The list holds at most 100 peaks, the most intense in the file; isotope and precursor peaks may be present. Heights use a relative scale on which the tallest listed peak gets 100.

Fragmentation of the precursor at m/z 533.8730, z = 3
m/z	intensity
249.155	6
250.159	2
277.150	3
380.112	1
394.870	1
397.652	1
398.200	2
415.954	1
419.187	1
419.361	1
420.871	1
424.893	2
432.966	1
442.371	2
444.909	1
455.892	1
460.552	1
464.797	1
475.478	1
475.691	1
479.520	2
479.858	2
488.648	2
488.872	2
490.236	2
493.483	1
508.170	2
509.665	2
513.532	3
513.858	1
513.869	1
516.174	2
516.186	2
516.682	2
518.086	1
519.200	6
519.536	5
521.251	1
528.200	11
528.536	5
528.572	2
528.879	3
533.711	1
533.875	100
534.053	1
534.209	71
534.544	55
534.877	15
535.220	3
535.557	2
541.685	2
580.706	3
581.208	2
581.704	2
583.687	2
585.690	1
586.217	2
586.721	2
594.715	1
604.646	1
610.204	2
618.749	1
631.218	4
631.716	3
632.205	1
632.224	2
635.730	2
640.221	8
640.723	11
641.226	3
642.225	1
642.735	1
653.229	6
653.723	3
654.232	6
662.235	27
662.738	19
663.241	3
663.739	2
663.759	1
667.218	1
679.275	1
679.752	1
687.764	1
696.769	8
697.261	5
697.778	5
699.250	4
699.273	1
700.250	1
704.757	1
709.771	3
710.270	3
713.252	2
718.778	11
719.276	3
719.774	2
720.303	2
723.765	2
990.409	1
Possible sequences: not identified

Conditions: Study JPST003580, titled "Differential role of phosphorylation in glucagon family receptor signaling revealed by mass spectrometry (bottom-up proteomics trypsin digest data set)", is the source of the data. Sample species: Homo sapiens. Sample details: strain: FreeStyle 293-F; material: cells; treatment: vehicle (DMSO); time: 10 min. Digestion: trypsin.